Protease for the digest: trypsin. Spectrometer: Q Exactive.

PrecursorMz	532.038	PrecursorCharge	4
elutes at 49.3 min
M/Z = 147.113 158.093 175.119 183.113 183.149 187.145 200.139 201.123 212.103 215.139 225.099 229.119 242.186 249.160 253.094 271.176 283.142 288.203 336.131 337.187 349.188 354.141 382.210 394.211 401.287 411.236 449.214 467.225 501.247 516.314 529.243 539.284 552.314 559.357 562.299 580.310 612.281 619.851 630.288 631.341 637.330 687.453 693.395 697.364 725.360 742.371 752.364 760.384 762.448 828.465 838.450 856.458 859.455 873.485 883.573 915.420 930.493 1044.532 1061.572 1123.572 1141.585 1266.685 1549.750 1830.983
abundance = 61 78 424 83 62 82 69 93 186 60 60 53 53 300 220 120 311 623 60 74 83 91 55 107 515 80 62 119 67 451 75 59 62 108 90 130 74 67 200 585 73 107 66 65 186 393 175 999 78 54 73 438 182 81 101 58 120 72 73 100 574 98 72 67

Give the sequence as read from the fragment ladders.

At charge 4+, a precursor m/z of 532.038 gives a neutral mass of 2124.123 Da.

y series, read from the C-terminus, starting from water plus a proton (19.018):
y1 175.119: +156.101 = R
y2 288.203: +113.084 = L/I
y3 401.287: +113.084 = L/I
y4 516.314: +115.027 = D
y5 631.341: +115.027 = D
y6 760.384: +129.043 = E
y7 859.455: +99.071 = V
y8 930.493: +71.038 = A
y9 1044.532: +114.039 = N
y10 1141.585: +97.053 = P
Difference between MH+ and the last y ion: 983.55 = an unresolved gap

The b series goes from the N-terminus, and its starting value is a proton (1.007):
b? 529.243: +528.236 = an unresolved gap
b? 630.288: +101.045 = T
b? 856.458: +226.170 = a gap consistent with L/I + L/I
b? 1266.685: +410.227 = an unresolved gap

The complement of y 1141.585 lies 128.09 from b 856.458: K

Result: [528.236]T[226.170]KPNAVEDDLLR, incomplete where a mass is shown. I and L are not distinguished.

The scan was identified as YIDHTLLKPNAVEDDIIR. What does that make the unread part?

528.236 = YIDH (calculated 528.233)
226.170 = LL (calculated 226.168)
Peptide mass: 2124.122 Da (calculated).

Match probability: 0.99
Fragment annotation: y1+ at 175.119, y2+ at 288.203, y3+ at 401.287, y4+ at 516.314, y5+ at 631.341, y6+ at 760.384, y7+ at 859.455, y8+ at 930.493, y9+ at 1044.532, y10+ at 1141.585, b4+ at 529.243, b5+ at 630.288, b7+ at 856.458, b11+ at 1266.685, y1-NH3+ at 158.093, y2-NH3+ at 271.176, y6-H2O+ at 742.371, y10-H2O+ at 1123.572, y16-H2O+ at 1830.983, b5-H2O+ at 612.281, b6-H2O+ at 725.360, b7-H2O+ at 838.450, a2+ at 249.160, a4+ at 501.247, a7+ at 828.465, int TL-CO at 187.145, int ID-CO at 201.123, int PN at 212.103, int TL at 215.139, int DH-CO at 225.099, int ID at 229.119, int LK at 242.186, int DH at 253.094, int PNA at 283.142, int DHT-H2O at 336.131, int DHT at 354.141, int PNAV at 382.210, int KPNA at 411.236, int IDHT at 467.225